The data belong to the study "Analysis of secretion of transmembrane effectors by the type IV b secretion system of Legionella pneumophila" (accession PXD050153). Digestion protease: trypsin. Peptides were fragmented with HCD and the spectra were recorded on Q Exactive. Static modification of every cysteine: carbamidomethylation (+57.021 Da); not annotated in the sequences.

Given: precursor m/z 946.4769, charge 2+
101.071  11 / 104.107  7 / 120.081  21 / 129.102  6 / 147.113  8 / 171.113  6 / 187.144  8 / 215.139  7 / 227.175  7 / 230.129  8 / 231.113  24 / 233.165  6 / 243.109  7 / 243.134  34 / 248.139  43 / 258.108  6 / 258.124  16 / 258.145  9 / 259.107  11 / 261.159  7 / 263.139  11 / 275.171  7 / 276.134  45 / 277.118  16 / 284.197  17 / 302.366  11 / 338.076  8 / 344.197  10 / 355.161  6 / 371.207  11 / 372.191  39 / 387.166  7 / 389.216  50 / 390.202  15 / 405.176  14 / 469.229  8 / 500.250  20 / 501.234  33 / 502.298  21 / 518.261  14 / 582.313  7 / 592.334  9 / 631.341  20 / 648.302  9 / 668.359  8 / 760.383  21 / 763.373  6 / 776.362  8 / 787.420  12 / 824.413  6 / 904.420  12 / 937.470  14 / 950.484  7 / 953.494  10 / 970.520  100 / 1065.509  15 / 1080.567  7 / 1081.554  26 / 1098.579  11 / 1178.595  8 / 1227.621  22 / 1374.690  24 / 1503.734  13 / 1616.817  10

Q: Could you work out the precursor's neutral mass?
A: First m/z − 1.00728, then × 2: 1890.939 Da.

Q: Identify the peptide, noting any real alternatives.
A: QFLEFEQPIEELNQK 99%

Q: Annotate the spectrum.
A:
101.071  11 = a1 / 104.107  7 = unknown / 120.081  21 = imm. F / 129.102  6 = y1-H2O / 147.113  8 = y1 / 171.113  6 = unknown / 187.144  8 = unknown / 215.139  7 = internal LE-CO / 227.175  7 = unknown / 230.129  8 = unknown / 231.113  24 = unknown / 233.165  6 = internal FL-CO / 243.109  7 = internal NQ / 243.134  34 = internal LE / 248.139  43 = a2 / 258.108  6 = internal EQ / 258.124  16 = b2-H2O / 258.145  9 = y2-NH3 / 259.107  11 = b2-NH3 / 261.159  7 = internal FL / 263.139  11 = unknown / 275.171  7 = y2 / 276.134  45 = b2 / 277.118  16 = internal EF / 284.197  17 = unknown / 302.366  11 = unknown / 338.076  8 = unknown / 344.197  10 = unknown / 355.161  6 = internal EQP / 371.207  11 = b3-H2O / 372.191  39 = b3-NH3 / 387.166  7 = internal FEQ-H2O / 389.216  50 = b3 / 390.202  15 = internal FLE / 405.176  14 = internal FEQ / 469.229  8 = internal PIEE / 500.250  20 = b4-H2O / 501.234  33 = b4-NH3 / 502.298  21 = y4 / 518.261  14 = b4 / 582.313  7 = internal PIEEL / 592.334  9 = unknown / 631.341  20 = y5 / 648.302  9 = b5-NH3 / 668.359  8 = unknown / 760.383  21 = y6 / 763.373  6 = unknown / 776.362  8 = b6-H2O / 787.420  12 = unknown / 824.413  6 = unknown / 904.420  12 = b7-H2O / 937.470  14 = prec-H2O(2+) / 950.484  7 = unknown / 953.494  10 = y8-NH3 / 970.520  100 = y8 / 1065.509  15 = unknown / 1080.567  7 = y9-H2O / 1081.554  26 = y9-NH3 / 1098.579  11 = y9 / 1178.595  8 = unknown / 1227.621  22 = y10 / 1374.690  24 = y11 / 1503.734  13 = b12 / 1616.817  10 = y13